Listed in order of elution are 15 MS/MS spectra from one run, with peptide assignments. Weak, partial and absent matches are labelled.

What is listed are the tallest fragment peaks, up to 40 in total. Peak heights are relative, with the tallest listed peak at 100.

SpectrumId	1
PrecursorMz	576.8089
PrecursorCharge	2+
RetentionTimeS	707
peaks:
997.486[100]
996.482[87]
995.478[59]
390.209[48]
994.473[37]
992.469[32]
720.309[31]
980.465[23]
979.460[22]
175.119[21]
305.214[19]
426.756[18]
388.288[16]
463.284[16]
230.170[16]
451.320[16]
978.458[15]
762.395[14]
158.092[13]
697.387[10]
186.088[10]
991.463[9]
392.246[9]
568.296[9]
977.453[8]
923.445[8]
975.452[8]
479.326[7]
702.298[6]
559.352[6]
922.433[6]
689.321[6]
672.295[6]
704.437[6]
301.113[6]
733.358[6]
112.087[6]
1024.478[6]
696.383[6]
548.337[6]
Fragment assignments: y1 +R at 175.119 | y3 +QS at 390.209 | y6 +PSD at 689.321 | b1 +[TMTpro]-S at 392.246 | b2 +A at 463.284 | b5 +PSD at 762.395 | y1-17 at 158.092 | y6-17 at 672.295 | R-17 immonium at 112.087 | intact tag at 305.214
Top hit: [TMTpro]-SAPSDQSR at M+1, 90%
Modified residues: a TMTpro tag on the N-terminus | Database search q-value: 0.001

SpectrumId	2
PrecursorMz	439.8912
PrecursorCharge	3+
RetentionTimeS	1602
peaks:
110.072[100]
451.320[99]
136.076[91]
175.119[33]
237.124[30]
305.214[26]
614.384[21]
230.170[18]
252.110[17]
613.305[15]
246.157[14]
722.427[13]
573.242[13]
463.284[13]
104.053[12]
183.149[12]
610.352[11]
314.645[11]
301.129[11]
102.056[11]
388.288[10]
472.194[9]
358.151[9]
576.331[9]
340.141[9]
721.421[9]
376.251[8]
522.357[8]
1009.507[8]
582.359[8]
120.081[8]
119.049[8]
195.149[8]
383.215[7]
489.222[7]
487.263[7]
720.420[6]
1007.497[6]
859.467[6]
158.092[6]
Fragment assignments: y1 +K[TMTpro] at 451.320 | y2 +Y at 614.384 | y4 +NM at 859.467 | b5 at 573.242 | internal HN at 252.110 | internal YH at 301.129 | internal GYH at 358.151 | internal GYHN at 472.194 | M immonium at 104.053 | H immonium at 110.072 | Y immonium at 136.076 | intact tag at 305.214
Top hit: TGYHNMYK[TMTpro], 98%
Modified residues: a TMTpro tag on K8 | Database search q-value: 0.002

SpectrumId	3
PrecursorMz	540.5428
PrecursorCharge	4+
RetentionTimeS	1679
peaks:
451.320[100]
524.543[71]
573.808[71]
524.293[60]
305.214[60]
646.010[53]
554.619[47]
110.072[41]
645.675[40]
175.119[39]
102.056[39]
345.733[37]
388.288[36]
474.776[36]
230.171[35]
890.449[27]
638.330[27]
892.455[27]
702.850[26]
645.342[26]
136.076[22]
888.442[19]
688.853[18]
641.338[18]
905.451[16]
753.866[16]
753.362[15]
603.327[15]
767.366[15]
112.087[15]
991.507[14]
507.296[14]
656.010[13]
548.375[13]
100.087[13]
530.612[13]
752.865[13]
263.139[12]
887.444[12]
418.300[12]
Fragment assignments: y1 +K[TMTpro] at 451.320 | b1 +[TMTpro]-L at 418.300 | b8(2+) at 573.808 | b9(2+) +E at 638.330 | b10(2+) +E at 702.850 | b11-18(2+) at 767.366 | parent-64(4+) at 524.293 | E immonium at 102.056 | R-17 immonium at 112.087 | intact tag at 305.214 | parent-64(4+)+i at 524.543
Top hit: [TMTpro]-LREGEAADEEM[Oxidation]RK[TMTpro] at M+1, 30%; alternatively [TMTpro]-IREGEAADEEM[Oxidation]RK[TMTpro] at M+1, 30%; alternatively other, 40%

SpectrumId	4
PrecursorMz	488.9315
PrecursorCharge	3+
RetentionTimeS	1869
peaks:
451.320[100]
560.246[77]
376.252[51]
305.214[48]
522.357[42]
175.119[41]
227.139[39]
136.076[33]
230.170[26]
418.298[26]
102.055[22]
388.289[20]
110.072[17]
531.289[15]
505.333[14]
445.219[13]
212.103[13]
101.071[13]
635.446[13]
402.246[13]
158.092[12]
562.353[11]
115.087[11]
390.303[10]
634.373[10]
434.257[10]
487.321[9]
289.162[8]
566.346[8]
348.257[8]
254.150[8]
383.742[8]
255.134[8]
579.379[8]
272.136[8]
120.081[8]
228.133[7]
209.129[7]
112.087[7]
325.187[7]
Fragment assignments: y1 +R at 175.119 | y2 +N at 289.162 | y3 +I at 402.246 | y4 +E at 531.289 | b1 +[TMTpro]-L at 418.298 | b2 +S at 505.333 | b3 +E at 634.373 | y1-17 at 158.092 | y2-17 at 272.136 | b2-18 at 487.321 | a1 at 390.303 | Q immonium at 101.071 | E immonium at 102.055 | R-17 immonium at 112.087 | intact tag at 305.214
Top hit: [TMTpro]-LSENGQEINR at M+1, 98%
Modified residues: a TMTpro tag on the N-terminus | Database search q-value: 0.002

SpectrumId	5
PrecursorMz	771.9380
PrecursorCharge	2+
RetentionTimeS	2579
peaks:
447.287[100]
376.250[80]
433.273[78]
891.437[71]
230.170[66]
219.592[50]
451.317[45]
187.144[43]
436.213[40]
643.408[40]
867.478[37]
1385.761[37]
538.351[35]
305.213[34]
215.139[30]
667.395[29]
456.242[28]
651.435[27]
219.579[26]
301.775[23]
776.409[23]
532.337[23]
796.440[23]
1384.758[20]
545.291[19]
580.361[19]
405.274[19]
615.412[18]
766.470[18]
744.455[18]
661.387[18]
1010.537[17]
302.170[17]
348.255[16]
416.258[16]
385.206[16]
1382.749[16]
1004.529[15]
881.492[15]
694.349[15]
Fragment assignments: y1 +K[TMTpro] at 451.317 | y2 +S at 538.351 | y3 +I at 651.435 | y4 +D at 766.470 | y5 +D at 881.492 | y6 +E at 1010.537 | b1 +[TMTpro]-Q at 433.273 | b2 +V at 532.337 | b3 +E at 661.387 | b4 +D at 776.409 | b5 +D at 891.437 | b6 +I at 1004.529 | a1 at 405.274 | intact tag at 305.213
Top hit: [TMTpro]-QVEDDISK[TMTpro] at M+1, 99%
Modified residues: a TMTpro tag on the N-terminus and a TMTpro tag on K8 | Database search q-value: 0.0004

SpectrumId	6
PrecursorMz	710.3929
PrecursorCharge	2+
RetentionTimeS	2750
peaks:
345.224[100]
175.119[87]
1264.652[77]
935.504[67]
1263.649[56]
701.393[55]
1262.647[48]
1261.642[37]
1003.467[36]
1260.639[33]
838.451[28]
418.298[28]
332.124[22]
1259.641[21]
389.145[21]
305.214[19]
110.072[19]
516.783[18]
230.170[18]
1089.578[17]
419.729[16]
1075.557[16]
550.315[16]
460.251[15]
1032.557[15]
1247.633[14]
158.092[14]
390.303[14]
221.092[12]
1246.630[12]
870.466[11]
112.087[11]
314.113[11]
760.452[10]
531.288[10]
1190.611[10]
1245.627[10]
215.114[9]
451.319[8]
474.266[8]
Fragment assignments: y1 +R at 175.119 | y3 +IG at 345.224 | y4 +D at 460.251 | y8 at 870.466 | b3 +[TMTpro]-GTS at 550.315 | b5 +PI at 760.452 | b8 +AED at 1075.557 | y1-17 at 158.092 | y2-17 at 215.114 | parent-18(2+) at 701.393 | R-17 immonium at 112.087 | intact tag at 305.214
Top hit: [TMTpro]-GTSPIAEDIGR, 99%
Modified residues: a TMTpro tag on the N-terminus | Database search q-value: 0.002 | Cleavage: one end was not made by the enzyme

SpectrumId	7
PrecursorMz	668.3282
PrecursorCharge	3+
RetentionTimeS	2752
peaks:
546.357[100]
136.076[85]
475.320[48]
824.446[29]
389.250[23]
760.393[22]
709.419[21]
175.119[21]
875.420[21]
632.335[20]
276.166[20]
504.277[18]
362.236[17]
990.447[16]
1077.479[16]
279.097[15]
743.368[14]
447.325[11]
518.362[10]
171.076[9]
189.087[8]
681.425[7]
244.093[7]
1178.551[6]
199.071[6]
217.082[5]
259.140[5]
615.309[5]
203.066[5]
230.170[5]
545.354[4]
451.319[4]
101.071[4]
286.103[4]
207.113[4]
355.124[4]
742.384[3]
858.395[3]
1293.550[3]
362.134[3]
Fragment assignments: y1 +R at 175.119 | y2 +T at 276.166 | y3 +I at 389.250 | y4 +D at 504.277 | y5 +Q at 632.335 | y6 +Q at 760.393 | y7 +D at 875.420 | y8 +D at 990.447 | y9 +S at 1077.479 | y11 +DT at 1293.550 | b1 +[TMTpro]-G at 362.236 | b2 +L at 475.320 | b3 +A at 546.357 | b4 +Y at 709.419 | b5 +D at 824.446 | y2-17 at 259.140 | y5-17 at 615.309 | y6-18 at 742.384 | y6-17 at 743.368 | y7-17 at 858.395 | a2 at 447.325 | a3 at 518.362 | a4 at 681.425 | internal TS-18 at 171.076 | internal TS at 189.087 | internal DT-18 at 199.071 | internal SD at 203.066 | internal DT at 217.082 | internal DQ at 244.093 | internal YD at 279.097 | Q immonium at 101.071 | Y immonium at 136.076
Top hit: [TMTpro]-GLAYDTSDDQQDITR at M+1, 99%
Modified residues: a TMTpro tag on the N-terminus | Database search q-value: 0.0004

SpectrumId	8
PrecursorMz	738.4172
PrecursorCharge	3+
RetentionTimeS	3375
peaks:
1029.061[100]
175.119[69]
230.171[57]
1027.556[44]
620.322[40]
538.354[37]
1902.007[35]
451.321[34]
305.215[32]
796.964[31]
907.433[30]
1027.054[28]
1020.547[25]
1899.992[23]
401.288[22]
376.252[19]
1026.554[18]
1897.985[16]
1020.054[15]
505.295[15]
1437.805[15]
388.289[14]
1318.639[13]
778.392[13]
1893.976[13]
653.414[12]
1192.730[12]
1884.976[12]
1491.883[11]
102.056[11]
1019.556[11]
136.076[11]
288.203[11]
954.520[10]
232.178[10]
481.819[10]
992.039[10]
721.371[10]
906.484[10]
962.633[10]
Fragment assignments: y1 +R at 175.119 | y2 +I at 288.203 | y3 +I at 401.288 | y5 +K[TMTpro]E at 962.633 | y5(2+) at 481.819 | y7 +TE at 1192.730 | y8(2+) +L at 653.414 | y10 +GE at 1491.883 | y11(2+) +T at 796.964 | b1 +[TMTpro]-A at 376.252 | b2 +E at 505.295 | b3 +D at 620.322 | b4 +T at 721.371 | b5 +G at 778.392 | b6 +E at 907.433 | b11(2+) at 906.484 | E immonium at 102.056 | intact tag at 305.215
Top hit: [TMTpro]-AEDTGELTEK[TMTpro]EIIR at M+1, 99%
Modified residues: a TMTpro tag on the N-terminus and a TMTpro tag on K10 | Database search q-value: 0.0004

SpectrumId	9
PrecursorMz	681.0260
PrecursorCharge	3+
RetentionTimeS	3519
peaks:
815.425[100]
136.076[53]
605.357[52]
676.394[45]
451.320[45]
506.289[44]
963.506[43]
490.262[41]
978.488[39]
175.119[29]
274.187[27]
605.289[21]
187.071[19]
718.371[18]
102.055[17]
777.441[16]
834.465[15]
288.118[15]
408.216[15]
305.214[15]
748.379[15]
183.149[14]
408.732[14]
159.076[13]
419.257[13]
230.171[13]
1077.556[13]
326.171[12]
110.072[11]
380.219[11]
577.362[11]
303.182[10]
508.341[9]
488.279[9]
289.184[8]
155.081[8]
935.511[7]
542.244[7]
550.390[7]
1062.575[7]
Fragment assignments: y1 +R at 175.119 | y2 +V at 274.187 | y4 +SE at 490.262 | y5 +D at 605.289 | y6 +L at 718.371 | y7 +P at 815.425 | y7(2+) at 408.216 | y8 +Y at 978.488 | y9 +V at 1077.556 | b1 +[TMTpro]-N at 419.257 | b2 +S at 506.289 | b3 +V at 605.357 | b4 +A at 676.394 | b5 +T at 777.441 | b6 +G at 834.465 | b7 +E at 963.506 | b8 +V at 1062.575 | b2-18 at 488.279 | a3 at 577.362 | a7 at 935.511 | internal TG at 159.076 | internal GE at 187.071 | internal TGE at 288.118 | internal PLD at 326.171 | internal PLDSE at 542.244 | E immonium at 102.055 | Y immonium at 136.076 | intact tag at 305.214
Top hit: [TMTpro]-NSVATGEVYPLDSEVR at M+1, 99%
Modified residues: a TMTpro tag on the N-terminus | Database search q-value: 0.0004

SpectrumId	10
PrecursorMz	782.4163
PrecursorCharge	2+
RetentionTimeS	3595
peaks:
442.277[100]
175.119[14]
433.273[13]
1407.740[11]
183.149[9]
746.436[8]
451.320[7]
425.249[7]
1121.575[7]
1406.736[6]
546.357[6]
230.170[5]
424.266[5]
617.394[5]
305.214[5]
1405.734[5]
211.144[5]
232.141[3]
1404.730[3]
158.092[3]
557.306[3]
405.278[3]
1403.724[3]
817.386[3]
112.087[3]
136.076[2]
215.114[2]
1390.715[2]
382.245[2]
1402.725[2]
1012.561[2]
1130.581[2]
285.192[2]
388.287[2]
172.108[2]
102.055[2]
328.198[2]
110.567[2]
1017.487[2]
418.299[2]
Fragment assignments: y1 +R at 175.119 | y2 +G at 232.141 | y4 +PI at 442.277 | y5 +D at 557.306 | y7 +ME at 817.386 | b1 +[TMTpro]-Q at 433.273 | b2 +L at 546.357 | b3 +A at 617.394 | b4 +E at 746.436 | y1-17 at 158.092 | y2-17 at 215.114 | y3-17 at 328.198 | y4-18 at 424.266 | y4-17 at 425.249 | a1 at 405.278 | internal PI-28 at 183.149 | internal PI at 211.144 | E immonium at 102.055 | R-17 immonium at 112.087 | intact tag at 305.214
Top hit: [TMTpro]-QLAEMEDPIGR at M+1, 99%
Modified residues: a TMTpro tag on the N-terminus | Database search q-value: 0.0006

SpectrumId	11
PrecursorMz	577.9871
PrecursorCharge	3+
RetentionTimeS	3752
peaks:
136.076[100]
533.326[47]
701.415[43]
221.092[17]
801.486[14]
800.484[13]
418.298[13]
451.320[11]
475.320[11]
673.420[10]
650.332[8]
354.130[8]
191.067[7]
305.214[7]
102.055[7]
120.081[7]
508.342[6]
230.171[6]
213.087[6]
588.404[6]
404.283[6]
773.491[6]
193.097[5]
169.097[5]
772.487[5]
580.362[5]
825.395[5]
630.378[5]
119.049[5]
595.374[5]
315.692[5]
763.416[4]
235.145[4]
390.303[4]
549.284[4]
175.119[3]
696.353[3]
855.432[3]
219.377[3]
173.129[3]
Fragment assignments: y1 +K[TMTpro] at 451.320 | y2 +E at 580.362 | b2 +[TMTpro]-ED at 549.284 | b3 +F at 696.353 | b4 +E at 825.395 | E immonium at 102.055 | F immonium at 120.081 | intact tag at 305.214
Top hit: [TMTpro]-EDFEAAAIEK[TMTpro] at M+1, 60%; alternatively other, 40%

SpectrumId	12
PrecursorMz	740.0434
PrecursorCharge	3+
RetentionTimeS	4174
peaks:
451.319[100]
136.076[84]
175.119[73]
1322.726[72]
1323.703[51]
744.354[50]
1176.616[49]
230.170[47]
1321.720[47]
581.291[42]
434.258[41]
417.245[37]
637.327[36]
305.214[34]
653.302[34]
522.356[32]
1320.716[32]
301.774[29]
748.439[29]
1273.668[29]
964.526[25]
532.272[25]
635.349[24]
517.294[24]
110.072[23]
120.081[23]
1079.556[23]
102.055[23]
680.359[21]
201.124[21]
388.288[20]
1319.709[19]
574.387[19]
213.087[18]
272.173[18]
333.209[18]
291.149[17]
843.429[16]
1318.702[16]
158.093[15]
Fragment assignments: y1 +R at 175.119 | y2 +P at 272.173 | y5 +YSI at 635.349 | y6 +I at 748.439 | y8 +TD at 964.526 | y9 +D at 1079.556 | y11(2+) +PP at 637.327 | b1 +[TMTpro]-E at 434.258 | b2 +M[Oxidation] at 581.291 | b3 +Y at 744.354 | b4 +V at 843.429 | y1-17 at 158.093 | b2-64 at 517.294 | b3-64 at 680.359 | E immonium at 102.055 | Y immonium at 136.076 | intact tag at 305.214
Top hit: [TMTpro]-EM[Oxidation]YVTPPDTDIYSIPR at M+1, 99%
Modified residues: a TMTpro tag on the N-terminus and oxidation on M2 | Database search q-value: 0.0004

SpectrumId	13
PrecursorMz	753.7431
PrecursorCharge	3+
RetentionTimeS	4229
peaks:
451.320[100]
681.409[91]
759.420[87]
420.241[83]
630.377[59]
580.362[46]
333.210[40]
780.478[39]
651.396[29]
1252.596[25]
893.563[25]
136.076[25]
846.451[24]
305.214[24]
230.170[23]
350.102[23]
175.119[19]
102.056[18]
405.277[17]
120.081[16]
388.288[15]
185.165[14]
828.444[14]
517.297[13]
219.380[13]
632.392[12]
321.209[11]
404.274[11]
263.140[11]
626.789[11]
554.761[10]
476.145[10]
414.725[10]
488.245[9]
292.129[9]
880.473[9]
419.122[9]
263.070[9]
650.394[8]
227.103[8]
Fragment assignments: y1 +K[TMTpro] at 451.320 | y2 +E at 580.362 | y3 +T at 681.409 | y4 +V at 780.478 | y5 +L at 893.563 | b1 +[TMTpro]-D at 420.241 | b2 +P at 517.297 | b3 +L at 630.377 | b4 +E at 759.420 | b5 +S at 846.451 | b5-18 at 828.444 | internal M[Oxidation]D at 263.070 | internal SM[Oxidation]D at 350.102 | E immonium at 102.056 | intact tag at 305.214
Top hit: [TMTpro]-DPLESM[Oxidation]DSGILVTEK[TMTpro] at M+1, 99%
Modified residues: a TMTpro tag on the N-terminus, oxidation on M6 and a TMTpro tag on K15 | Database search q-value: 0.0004

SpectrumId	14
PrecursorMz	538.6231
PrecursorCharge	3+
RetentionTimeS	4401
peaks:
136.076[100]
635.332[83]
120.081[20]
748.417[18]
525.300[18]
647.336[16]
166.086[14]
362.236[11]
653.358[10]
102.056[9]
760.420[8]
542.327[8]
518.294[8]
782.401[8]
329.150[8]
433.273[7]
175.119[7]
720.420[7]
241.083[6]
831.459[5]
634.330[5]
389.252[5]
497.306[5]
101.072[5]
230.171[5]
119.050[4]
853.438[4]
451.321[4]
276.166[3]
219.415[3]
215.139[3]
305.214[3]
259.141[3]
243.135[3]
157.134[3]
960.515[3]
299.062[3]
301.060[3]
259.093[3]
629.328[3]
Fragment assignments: y1 +R at 175.119 | y2 +T at 276.166 | y3 +I at 389.252 | y4 +E at 518.294 | y5 +E at 647.336 | y6 +I at 760.420 | y7 +A at 831.459 | b1 +[TMTpro]-G at 362.236 | b2 +Y at 525.300 | b3 +Q at 653.358 | b4 +E at 782.401 | b5 +A at 853.438 | y2-17 at 259.141 | y5-18 at 629.328 | a2 at 497.306 | internal IT at 215.139 | internal EE-18 at 241.083 | internal IE at 243.135 | internal EE at 259.093 | Q immonium at 101.072 | E immonium at 102.056 | Y immonium at 136.076 | intact tag at 305.214
Top hit: [TMTpro]-GYQEAIEEITR at M+1, 99%
Modified residues: a TMTpro tag on the N-terminus | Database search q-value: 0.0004

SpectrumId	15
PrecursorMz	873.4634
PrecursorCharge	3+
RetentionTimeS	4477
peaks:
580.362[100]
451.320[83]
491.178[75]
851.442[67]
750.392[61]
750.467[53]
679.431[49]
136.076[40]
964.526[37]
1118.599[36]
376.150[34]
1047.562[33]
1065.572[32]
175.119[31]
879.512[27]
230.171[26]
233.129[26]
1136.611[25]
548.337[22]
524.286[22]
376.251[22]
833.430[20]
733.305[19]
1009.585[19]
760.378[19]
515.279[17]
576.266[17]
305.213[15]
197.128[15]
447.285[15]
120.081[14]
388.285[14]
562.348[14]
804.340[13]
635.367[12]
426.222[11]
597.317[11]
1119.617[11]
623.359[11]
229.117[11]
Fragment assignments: y1 +K[TMTpro] at 451.320 | y2 +E at 580.362 | y3 +V at 679.431 | y4 +A at 750.467 | y5 +E at 879.512 | b1 +[TMTpro]-A at 376.251 | b2 +A at 447.285 | b3 +T at 548.337 | b4 +S at 635.367 | b5 +D at 750.392 | b6 +T at 851.442 | b7 +L at 964.526 | b8 +T at 1065.572 | b9 +A at 1136.611 | y2-18 at 562.348 | b6-18 at 833.430 | b8-18 at 1047.562 | b9-18 at 1118.599 | internal DL at 229.117 | internal PYN[Deamidated] at 376.150 | internal PYN[Deamidated]D at 491.178 | internal PYN[Deamidated]DLE at 733.305 | Y immonium at 136.076 | intact tag at 305.213
Top hit: [TMTpro]-AATSDTLTAPYN[Deamidated]DLEAVEK[TMTpro], 60%; alternatively [TMTpro]-AATSDTLTAPYNDLEAVEK[TMTpro] at M+1, 30%

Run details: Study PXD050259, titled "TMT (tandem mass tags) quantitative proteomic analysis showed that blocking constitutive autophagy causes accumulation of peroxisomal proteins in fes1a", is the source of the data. The sample derives from Arabidopsis thaliana. Conditions of this sample: material: seedlings; medium: MS solid medium. For digestion, trypsin was used. Setup: Q Exactive HF, HCD.